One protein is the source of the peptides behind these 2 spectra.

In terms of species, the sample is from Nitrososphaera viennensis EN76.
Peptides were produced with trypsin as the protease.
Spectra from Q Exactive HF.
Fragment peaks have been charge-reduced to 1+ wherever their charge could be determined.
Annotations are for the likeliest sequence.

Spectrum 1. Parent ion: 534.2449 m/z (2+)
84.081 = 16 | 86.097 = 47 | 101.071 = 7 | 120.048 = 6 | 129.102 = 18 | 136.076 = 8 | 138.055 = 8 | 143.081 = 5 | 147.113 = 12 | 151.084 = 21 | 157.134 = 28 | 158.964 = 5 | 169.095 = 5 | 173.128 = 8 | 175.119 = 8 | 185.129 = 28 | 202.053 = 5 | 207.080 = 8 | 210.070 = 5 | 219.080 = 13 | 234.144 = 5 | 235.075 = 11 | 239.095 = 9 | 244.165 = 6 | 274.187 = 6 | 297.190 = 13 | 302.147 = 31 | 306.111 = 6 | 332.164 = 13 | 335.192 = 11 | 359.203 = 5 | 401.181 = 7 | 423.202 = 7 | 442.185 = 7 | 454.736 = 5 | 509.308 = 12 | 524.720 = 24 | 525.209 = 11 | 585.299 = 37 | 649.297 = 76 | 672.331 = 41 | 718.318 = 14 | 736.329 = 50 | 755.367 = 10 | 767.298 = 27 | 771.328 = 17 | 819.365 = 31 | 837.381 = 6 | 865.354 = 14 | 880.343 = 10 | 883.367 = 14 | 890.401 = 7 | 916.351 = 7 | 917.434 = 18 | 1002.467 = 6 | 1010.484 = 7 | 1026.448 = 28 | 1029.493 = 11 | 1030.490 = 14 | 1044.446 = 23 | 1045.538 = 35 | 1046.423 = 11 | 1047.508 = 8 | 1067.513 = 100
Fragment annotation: 175.12 [y1], 423.20 [y3], 649.30 [y5], 736.33 [y6], 883.37 [y7], 442.19 [y7^2], 185.13 [b2], 332.16 [b3], 359.20 [y3-CH4SO], 585.30 [y5-CH4SO], 672.33 [y6-CH4SO], 718.32 [y6-H2O], 819.37 [y7-CH4SO], 865.35 [y7-H2O], 890.40 [y8-CH4SO], 401.18 [b4-H2O], 157.13 [a2], 306.11 [internal-AM(ox)S], 86.10 [immonium L/I]
Hits: {"LAM(ox)SPETM(ox)R": "very strong, 99%"}

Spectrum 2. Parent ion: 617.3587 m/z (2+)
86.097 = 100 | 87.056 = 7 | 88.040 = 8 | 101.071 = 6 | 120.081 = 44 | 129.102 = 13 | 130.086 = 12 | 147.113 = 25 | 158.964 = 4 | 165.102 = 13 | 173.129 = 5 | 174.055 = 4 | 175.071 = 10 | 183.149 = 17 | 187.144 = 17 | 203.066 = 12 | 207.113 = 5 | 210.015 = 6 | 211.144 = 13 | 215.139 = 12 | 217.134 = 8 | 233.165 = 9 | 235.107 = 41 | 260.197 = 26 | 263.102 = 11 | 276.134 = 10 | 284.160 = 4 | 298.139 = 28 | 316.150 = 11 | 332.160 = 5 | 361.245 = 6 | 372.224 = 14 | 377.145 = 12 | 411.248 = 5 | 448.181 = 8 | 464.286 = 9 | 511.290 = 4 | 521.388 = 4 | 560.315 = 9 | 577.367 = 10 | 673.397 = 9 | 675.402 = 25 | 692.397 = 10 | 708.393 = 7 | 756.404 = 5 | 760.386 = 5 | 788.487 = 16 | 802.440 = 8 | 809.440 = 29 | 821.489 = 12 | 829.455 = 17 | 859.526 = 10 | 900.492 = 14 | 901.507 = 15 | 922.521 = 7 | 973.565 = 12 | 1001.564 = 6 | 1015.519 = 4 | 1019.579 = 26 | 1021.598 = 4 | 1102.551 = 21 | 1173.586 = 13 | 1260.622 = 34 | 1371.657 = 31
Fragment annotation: 147.11 [y1], 260.20 [y2], 708.39 [y6], 809.44 [y7], 922.52 [y8], 1019.58 [y9], 215.14 [b2], 129.10 [y1-H2O], 130.09 [y1-NH3], 1001.56 [y9-H2O], 187.14 [a2], 86.10 [immonium L/I], 88.04 [immonium D], 120.08 [immonium F]
Hits: {"LTPLTSFVDIK": "very strong, 99%"}

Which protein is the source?
Radical SAM domain protein (NVIE_007540, A0A060HP57).

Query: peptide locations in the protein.
LAMSPETMR (201-209), LTPLTSFVDIK (372-382).

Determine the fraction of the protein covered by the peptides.
Coverage 4% (20/567 residues).